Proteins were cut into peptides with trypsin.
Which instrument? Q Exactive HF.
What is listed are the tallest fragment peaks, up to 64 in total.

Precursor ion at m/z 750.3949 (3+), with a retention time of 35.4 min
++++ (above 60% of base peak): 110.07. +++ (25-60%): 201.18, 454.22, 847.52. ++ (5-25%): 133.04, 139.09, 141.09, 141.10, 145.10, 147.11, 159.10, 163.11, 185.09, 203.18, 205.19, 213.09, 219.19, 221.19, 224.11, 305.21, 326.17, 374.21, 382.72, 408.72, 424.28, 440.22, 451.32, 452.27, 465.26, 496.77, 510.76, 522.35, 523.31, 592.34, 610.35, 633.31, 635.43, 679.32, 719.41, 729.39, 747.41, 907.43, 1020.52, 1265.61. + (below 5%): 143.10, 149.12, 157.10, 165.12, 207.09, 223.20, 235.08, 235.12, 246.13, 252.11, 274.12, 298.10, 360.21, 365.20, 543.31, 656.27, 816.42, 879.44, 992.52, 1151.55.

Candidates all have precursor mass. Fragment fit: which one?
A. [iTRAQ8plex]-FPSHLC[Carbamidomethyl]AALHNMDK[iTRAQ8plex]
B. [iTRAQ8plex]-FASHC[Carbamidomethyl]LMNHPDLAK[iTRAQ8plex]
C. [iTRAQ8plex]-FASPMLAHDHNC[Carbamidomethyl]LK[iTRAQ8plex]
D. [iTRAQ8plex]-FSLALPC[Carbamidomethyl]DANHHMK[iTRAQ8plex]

B, peptide [iTRAQ8plex]-FASHC[Carbamidomethyl]LMNHPDLAK[iTRAQ8plex]. Matches among the b and y ions: 2 for A, 16 for B, 4 for C and 4 for D.

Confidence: 99%
Fragment ions:
ion	m/z
imm. H	110.07
imm. C(cam)	133.04
int PD-CO	185.09
int PD	213.09
int NH-CO	224.11
int HP	235.12
int C[Carbamidomethyl]L-CO	246.13
int NH	252.11
int C[Carbamidomethyl]L	274.12
int HC[Carbamidomethyl]	298.10
int PDL	326.17
b4-H2O(2+)	365.20
b4(2+)	374.21
a1	424.28
y1	451.32
b1	452.27
b5(2+)	454.22
b6(2+)	510.76
y2	522.35
b2	523.31
b3-H2O	592.34
b3	610.35
b8(2+)	633.31
y3	635.43
a4	719.41
b4-H2O	729.39
b4	747.41
y5	847.52
a5	879.44
b5	907.43
a6	992.52
b6	1020.52
b7	1151.55
b8	1265.61